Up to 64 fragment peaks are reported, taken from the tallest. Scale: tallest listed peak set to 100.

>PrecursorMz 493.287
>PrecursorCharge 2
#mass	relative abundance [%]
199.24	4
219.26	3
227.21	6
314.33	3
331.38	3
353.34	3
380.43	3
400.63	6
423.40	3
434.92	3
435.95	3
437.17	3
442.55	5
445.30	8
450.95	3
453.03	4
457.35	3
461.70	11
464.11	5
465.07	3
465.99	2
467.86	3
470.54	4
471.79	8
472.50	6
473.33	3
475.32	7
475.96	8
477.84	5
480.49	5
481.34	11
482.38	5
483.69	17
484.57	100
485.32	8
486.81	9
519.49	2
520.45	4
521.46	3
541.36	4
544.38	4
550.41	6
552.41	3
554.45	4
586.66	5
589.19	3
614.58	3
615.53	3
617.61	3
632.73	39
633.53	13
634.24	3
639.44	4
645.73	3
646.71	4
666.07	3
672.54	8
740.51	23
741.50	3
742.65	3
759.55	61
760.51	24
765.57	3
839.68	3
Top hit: LLSGAVNPSK
Probability correct: 0.99
Modified residues: none
Monoisotopic mass: 984.5604 Da
Cleavages seen: 7 of 9
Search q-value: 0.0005
Order not shown by the fragments: P8-S9
Peak identities: [(199.24, "a2"), (227.21, "b2"), (331.38, "y3"), (353.34, "b4-H2O"), (445.30, "y4"), (484.57, "prec-H2O^2"), (541.36, "b6"), (544.38, "y5"), (615.53, "y6"), (672.54, "y7"), (759.55, "y8"), (760.51, "y8 13C"), (839.68, "b9")]

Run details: Source organism: Selaginella moellendorffii. Co-fractionation mass spectrometry of a native protein extract from the spike moss Selaginella moellendorffii to discover conserved protein complexes. One extract from green tissue was separated by size exclusion chromatography and by a triple-column ion exchange series, and each fraction was analysed by LC-MS/MS. Sample details: run type: fraction series; material: green tissue; extract: native protein extract, size exclusion chromatography; fraction: SEC fraction 12. Proteins were digested with trypsin. The mass spectrometer was Orbitrap Fusion Lumos. Low-resolution MS/MS; allow 0.5 m/z on fragment masses.